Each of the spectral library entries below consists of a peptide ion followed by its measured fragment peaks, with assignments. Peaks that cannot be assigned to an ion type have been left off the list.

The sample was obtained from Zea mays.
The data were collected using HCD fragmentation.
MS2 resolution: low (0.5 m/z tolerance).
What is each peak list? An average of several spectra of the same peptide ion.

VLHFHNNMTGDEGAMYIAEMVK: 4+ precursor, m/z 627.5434
136.08 / 756 immonium Y
147.22 / 152 y1
185.25 / 153 a2
246.24 / 145 y2
249.25 / 180 b4++
350.31 / 132 b3
359.25 / 71 y3-H2O
377.35 / 181 y3
488.40 / 74 y4-H2O
497.46 / 153 b4 or b8++
506.38 / 163 y4
547.99 / 136 b9++
576.54 / 89 b10++
577.42 / 775 y5
578.44 / 202 y5 isotope
634.06 / 748 b11++
690.52 / 671 y6
691.52 / 218 y6 isotope
698.59 / 233 b12++ or y13-H2O++
727.10 / 999 b13++
748.60 / 232 b6
762.64 / 744 b14++
828.12 / 152 b15++
853.58 / 588 y7
854.55 / 254 y7 isotope
862.53 / 134 b7
984.58 / 146 y8
985.58 / 73 y8 isotope
993.58 / 170 b8
994.56 / 89 b8 isotope
1076.61 / 85 b9-H2O
1094.62 / 81 b9
Estimated probability: 99%

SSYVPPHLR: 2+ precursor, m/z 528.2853
135.99 / 987 immonium Y
147.13 / 121 a2
175.14 / 104 b2 or y1
310.26 / 224 a3 or y5++
320.20 / 331 b3-H2O
338.16 / 145 b3
425.31 / 45 y3
505.44 / 40 y4-NH3
522.39 / 119 y4
601.46 / 45 y5-H2O
602.42 / 53 y5-NH3
619.47 / 999 y5
620.42 / 216 y5 isotope
718.52 / 126 y6
719.47 / 44 y6 isotope
Estimated probability: 99%

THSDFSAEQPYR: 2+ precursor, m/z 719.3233
175.11 / 113 y1
211.20 / 89 a2
221.16 / 68 b2-H2O
239.12 / 789 b2
308.17 / 69 b3-H2O
326.13 / 106 b3
418.27 / 96 y3-NH3
435.33 / 143 y3
441.25 / 115 b4
560.35 / 53 a5
563.50 / 172 y4
564.52 / 49 y4 isotope
660.04 / 149 y11-H2O++
668.99 / 213 y11++
692.53 / 82 y5
710.46 / 261 parent-H2O++
763.51 / 88 y6
850.53 / 238 y7
851.53 / 73 y7 isotope
997.57 / 361 y8
998.56 / 113 y8 isotope
1112.61 / 324 y9
1113.66 / 125 y9 isotope
1181.62 / 116 y10-H2O
1199.65 / 999 y10
1200.63 / 496 y10 isotope
Estimated probability: 99%